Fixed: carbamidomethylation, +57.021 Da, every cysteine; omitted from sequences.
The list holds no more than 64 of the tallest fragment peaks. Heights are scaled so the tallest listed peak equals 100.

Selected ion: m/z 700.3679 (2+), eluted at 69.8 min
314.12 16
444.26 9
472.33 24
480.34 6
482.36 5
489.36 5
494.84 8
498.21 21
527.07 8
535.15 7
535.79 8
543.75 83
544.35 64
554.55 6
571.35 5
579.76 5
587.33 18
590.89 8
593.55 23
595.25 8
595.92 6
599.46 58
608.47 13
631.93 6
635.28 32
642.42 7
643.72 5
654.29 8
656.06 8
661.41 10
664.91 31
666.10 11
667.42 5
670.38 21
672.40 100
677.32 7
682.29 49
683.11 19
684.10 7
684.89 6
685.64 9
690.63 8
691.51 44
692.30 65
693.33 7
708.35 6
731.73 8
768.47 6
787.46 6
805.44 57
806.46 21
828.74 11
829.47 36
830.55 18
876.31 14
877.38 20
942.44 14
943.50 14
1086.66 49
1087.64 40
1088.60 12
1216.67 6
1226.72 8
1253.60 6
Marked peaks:
y3 +WHR: 498.21
y4 +H: 635.28
y5 +G: 692.30
y6 +L: 805.44
y7 +A: 876.31
y9 +PL: 1086.66
y9++: 543.75
y10++ +E: 608.47
b3 +SPE: 314.12
b6 +PLA: 595.25
b7 +L: 708.35
y3-H2O: 480.34
y6-H2O: 787.46
precursor-H2O++: 691.51
y5 isotope: 693.33
y6 isotope: 806.46
y9 isotope: 1087.64
Leading candidate: SPEPLALGHWHR
Match confidence: 99%
Modified residues: none | Molecular formula: C64H94N20O16 | Theoretical neutral mass: 1398.7157 Da | Intensity explained: 40% | Bond coverage: 7 of 11 | Observed mass: 1398.721 Da | Order not shown by the fragments: S1-P2, P4-L5, W10-R12

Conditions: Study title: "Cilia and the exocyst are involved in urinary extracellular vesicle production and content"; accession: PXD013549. The sample was taken from Canis lupus familiaris. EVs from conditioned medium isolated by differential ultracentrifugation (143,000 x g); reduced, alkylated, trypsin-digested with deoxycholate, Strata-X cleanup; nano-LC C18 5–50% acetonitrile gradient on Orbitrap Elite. Experimental condition: strain: MDCK; material: extracellular vesicles from conditioned medium; medium: MEM with 5% exosome-depleted FBS; extract: ultracentrifugation pellet, tryptic digest. Protease: trypsin. Instrument = LTQ Orbitrap Elite. The fragment scans are low resolution (about ±0.5 m/z).